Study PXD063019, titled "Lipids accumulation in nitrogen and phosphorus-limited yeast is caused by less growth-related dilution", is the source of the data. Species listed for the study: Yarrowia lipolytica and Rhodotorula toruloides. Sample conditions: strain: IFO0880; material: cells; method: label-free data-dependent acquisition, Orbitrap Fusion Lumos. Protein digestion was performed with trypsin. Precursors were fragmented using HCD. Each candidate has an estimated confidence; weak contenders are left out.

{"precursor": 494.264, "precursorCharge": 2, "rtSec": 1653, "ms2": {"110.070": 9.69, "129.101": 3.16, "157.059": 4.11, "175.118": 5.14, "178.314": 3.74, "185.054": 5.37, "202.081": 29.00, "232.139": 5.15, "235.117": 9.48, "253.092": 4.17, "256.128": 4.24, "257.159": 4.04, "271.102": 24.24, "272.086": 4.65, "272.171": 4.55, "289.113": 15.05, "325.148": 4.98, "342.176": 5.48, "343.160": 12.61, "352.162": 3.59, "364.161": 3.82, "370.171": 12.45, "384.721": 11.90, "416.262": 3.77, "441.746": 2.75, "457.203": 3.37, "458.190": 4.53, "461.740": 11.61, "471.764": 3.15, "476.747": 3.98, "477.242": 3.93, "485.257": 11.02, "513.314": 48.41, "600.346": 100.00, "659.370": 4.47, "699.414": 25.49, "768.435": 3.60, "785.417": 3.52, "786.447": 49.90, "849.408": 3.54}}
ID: SNSVSPALGR
Match confidence: secure
Not ruled out: none
Modified residues: none; Calculated monoisotopic mass: 986.5145 Da; Bond coverage: 7 of 9; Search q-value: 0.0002; Measured neutral mass: 986.513 Da; Order taken from the database: S1-N2, A7-L8
Assignments: 175.12 = y1 +R; 232.14 = y2 +G; 416.26 = y4 +AL; 513.31 = y5 +P; 257.16 = y5^2+; 600.35 = y6 +S; 699.41 = y7 +V; 786.45 = y8 +S; 202.08 = b2 +SN; 289.11 = b3 +S; 768.44 = y8-H2O; 384.72 = y8-H2O^2+; 441.75 = y9-H2O^2+; 185.05 = b2-NH3; 271.10 = b3-H2O; 272.09 = b3-NH3; 370.17 = b4-H2O; 457.20 = b5-H2O; 458.19 = b5-NH3; 485.26 = parent-H2O^2+; 256.13 = int SPA